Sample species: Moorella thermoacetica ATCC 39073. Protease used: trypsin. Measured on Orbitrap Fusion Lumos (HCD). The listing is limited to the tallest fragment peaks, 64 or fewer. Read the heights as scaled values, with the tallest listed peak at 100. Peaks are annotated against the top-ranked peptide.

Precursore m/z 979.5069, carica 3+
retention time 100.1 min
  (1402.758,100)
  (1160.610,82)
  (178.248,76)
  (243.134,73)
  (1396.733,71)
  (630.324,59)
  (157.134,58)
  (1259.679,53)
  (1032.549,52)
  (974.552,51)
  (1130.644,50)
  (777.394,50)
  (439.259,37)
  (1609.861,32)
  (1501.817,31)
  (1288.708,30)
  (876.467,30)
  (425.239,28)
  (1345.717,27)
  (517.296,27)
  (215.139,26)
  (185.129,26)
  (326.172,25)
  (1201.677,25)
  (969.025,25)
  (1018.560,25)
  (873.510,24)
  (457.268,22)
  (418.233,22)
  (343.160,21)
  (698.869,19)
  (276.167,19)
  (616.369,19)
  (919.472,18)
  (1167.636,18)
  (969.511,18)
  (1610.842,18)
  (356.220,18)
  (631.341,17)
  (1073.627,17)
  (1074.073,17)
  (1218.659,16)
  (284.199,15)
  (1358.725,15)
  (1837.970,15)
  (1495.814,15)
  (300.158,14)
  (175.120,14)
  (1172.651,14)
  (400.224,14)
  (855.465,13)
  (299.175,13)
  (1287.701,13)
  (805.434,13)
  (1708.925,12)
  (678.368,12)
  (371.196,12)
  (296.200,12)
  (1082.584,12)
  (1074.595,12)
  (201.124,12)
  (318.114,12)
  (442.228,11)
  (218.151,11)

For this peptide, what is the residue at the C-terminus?
That is arginine (R).

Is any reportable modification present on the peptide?
No, nothing to report.

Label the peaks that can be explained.
1160.610 -> y10, 1396.733 -> y12, 630.324 -> y5, 157.134 -> a2, 1259.679 -> y11, 1032.549 -> y9, 777.394 -> y6, 1609.861 -> y14, 876.467 -> y7, 185.129 -> b2, 969.025 -> y17^2+, 1018.560 -> y18^2+, 343.160 -> EVN internal, 698.869 -> y12^2+, 276.167 -> y2, 919.472 -> y16^2+, 1167.636 -> y21^2+, 1074.073 -> y19-NH3^2+, 1837.970 -> y16, 1495.814 -> y13, 300.158 -> IEG internal, 175.120 -> y1, 400.224 -> TGLQ internal, 299.175 -> GLQ internal, 805.434 -> y14^2+, 1708.925 -> y15, 371.196 -> b4, 1082.584 -> y19^2+, 318.114 -> EGM internal

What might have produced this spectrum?
AIEGMTGLQVVEVNVHVQGVVFPQETR
Confidence: 90%
Further peaks fit a co-eluting peptide: IELTVGGSAGVTGTVVVAEAK (2+), giving 218.151 -> y2, 243.134 -> b2, 356.220 -> b3, 418.233 -> y4, 457.268 -> b4, 616.369 -> y6, 873.510 -> y9, 974.552 -> y10, 1073.627 -> y11, 1130.644 -> y12, 1402.758 -> y16